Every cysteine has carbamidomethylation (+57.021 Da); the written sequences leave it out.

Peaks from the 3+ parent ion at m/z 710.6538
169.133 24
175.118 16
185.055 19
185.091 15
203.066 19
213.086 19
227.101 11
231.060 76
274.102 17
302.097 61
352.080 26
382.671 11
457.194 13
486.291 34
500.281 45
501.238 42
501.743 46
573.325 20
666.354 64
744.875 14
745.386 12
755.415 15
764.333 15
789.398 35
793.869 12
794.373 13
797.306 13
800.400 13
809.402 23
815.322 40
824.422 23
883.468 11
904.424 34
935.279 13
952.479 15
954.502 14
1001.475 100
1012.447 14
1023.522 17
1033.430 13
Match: DDALELQSHAQSAPS[+79.9663]PVER (99%)
Monoisotopic mass: 2128.9426 Da
Precursor mass error: -1.4 ppm
Explained intensity: 44%
Backbone bonds with an ion: 6 of 18
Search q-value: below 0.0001
Stretches of unproven order: L4-E5, L6-A13, P14-S15, P16-E18
Matched peaks:
- 231.060: b2
- 666.354: y6-H3PO4
- 302.097: b3
- 500.281: y4
- 824.422: y8-H3PO4
- 809.402: y15-H3PO4^2
- 203.066: a2
- 274.102: a3
- 1023.522: y10-H3PO4
- 175.118: y1
- 952.479: y9-H3PO4
- 764.333: y6
- 744.875: y14-H3PO4^2
- 794.373: y14^2+i
- 1033.430: y9-NH3
- 793.869: y14^2
- 382.671: y6^2

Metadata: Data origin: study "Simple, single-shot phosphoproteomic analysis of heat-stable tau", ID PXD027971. The study covers Macaca mulatta and Rattus norvegicus. Sample details: material: dorsolateral prefrontal cortex; time: 15.5 years of age; age group: young; extract: heat-stable fraction, TiO2 phosphopeptide enrichment. The protease here was trypsin. What were the spectra measured on? Q Exactive.